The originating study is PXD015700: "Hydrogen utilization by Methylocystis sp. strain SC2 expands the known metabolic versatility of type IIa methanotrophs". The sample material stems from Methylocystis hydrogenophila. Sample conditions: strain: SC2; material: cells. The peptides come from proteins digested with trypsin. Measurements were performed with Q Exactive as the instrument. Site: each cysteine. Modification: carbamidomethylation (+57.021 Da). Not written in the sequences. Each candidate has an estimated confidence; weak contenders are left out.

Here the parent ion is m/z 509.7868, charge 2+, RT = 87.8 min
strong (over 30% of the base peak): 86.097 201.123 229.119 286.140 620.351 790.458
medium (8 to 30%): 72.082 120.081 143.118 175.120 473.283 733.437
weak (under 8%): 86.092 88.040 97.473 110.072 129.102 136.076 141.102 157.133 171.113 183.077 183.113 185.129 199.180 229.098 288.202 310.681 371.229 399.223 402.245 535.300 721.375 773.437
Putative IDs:
#1 DLGLFANLR | 99%
PTMs: none
Protein: 3-isopropylmalate dehydrogenase (leuB, A0ABX6EIH5)
Protein positions: 99-107
Order taken from the database: D1-L2
Marked peaks: 201.123 [a2]; 790.458 [y7]; 86.097 [L/I immonium]; 620.351 [y5]; 286.140 [b3]; 229.119 [b2]; 473.283 [y4]; 120.081 [F immonium]; 733.437 [y6]; 175.120 [y1]; 143.118 [int LG-CO]; 402.245 [y3]; 88.040 [a1]; 371.229 [a4]; 171.113 [int LG]; 288.202 [y2]; 399.223 [b4]; 773.437 [y7-NH3]; 310.681 [y5(2+)]